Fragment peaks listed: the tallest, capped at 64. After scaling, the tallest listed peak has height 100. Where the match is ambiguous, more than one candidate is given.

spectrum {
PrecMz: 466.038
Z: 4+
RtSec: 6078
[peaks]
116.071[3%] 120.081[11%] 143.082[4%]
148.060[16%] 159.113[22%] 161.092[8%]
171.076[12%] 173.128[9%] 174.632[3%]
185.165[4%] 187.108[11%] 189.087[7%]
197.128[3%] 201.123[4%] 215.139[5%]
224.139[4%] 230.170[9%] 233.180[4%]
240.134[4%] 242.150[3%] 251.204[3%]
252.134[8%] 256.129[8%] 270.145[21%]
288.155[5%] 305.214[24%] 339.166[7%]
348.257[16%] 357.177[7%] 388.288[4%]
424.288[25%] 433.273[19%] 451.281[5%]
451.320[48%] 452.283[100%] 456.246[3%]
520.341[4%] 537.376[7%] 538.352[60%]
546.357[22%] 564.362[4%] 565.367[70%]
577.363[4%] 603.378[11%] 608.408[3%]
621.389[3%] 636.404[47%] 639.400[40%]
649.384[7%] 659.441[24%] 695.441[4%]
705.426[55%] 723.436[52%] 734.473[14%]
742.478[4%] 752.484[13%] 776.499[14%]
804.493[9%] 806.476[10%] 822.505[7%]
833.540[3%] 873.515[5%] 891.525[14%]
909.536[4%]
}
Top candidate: [TMTpro]-FLASVSTVLTSK[TMTpro]
Confidence: high, 99%
PTMs: a TMTpro tag on the N-terminus and a TMTpro tag on K12 | Matched intensity: 75% | Backbone bonds with an ion: 10 of 11 | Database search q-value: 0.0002 | Neutral mass: 1860.123 Da
Peak labels: imm(F) = 120.081; int SV-CO = 159.113; int ST-CO = 161.092; int ST-H2O = 171.076; int TV-CO = 173.128; int SV = 187.108; int ST = 189.087; int LT-H2O = 197.128; int TV = 201.123; int LT = 215.139; int VST-H2O = 270.145; int VST = 288.155; whole tag = 305.214; a1 = 424.288; y1 = 451.320; b1 = 452.283; y2-H2O = 520.341; a2 = 537.376; y2 = 538.352; b2 = 565.367; a3 = 608.408; y3-H2O = 621.389; b3 = 636.404; y3 = 639.400; a4 = 695.441; y11++ = 705.426; b4 = 723.436; y4-H2O = 734.473; y4 = 752.484; b5-H2O = 804.493; b5 = 822.505; y5-H2O = 833.540; b6-H2O = 891.525; b6 = 909.536

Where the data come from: The sample was prepared from Rattus norvegicus. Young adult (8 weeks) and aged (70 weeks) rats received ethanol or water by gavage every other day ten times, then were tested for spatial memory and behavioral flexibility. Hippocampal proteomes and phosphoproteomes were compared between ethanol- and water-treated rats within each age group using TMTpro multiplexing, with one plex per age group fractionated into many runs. For digestion, trypsin was used. MS/MS acquired on Q Exactive HF.